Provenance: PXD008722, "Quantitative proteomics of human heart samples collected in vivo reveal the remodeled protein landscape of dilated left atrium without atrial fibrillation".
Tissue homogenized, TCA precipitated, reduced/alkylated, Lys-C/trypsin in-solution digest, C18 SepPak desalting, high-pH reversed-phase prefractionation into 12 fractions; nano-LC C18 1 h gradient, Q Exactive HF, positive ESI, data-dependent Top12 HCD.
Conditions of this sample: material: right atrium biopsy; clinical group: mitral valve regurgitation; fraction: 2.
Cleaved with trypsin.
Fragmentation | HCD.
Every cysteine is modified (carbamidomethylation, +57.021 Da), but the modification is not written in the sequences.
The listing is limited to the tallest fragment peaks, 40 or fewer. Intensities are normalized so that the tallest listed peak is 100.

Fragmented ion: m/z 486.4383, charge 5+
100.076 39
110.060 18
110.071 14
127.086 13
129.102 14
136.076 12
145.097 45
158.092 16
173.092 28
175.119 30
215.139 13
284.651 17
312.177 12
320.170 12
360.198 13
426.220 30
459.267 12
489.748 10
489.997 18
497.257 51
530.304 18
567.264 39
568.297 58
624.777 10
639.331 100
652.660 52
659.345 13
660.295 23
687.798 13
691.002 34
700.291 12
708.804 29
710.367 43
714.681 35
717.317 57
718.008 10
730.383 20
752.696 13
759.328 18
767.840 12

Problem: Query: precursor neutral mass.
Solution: First m/z − 1.00728, then × 5: 2427.155 Da.

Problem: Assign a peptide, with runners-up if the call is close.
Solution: ATNADYRGSGFDRGHLAAAANHR (99%)

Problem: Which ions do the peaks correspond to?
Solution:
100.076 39 ?
110.060 18 ?
110.071 14 immonium H
127.086 13 ?
129.102 14 ?
136.076 12 immonium Y
145.097 45 a_2
158.092 16 y_1-NH3
173.092 28 b_2
175.119 30 y_1
215.139 13 ?
284.651 17 y_5++
312.177 12 y_2
320.170 12 y_6++
360.198 13 ?
426.220 30 y_3
459.267 12 ?
489.748 10 ?
489.997 18 ?
497.257 51 y_4
530.304 18 ?
567.264 39 ?
568.297 58 y_5
624.777 10 ?
639.331 100 y_6
652.660 52 y_18+++
659.345 13 ?
660.295 23 ?
687.798 13 ?
691.002 34 y_19+++
700.291 12 ?
708.804 29 ?
710.367 43 y_7
714.681 35 y_20+++
717.317 57 ?
718.008 10 ?
730.383 20 ?
752.696 13 y_21+++
759.328 18 ?
767.840 12 ?
Looks chimeric with: ELAEAVAGGR [z=2] - y_4 360.198, y_5 459.267, y_6 530.304, y_7 659.345, y_8 730.383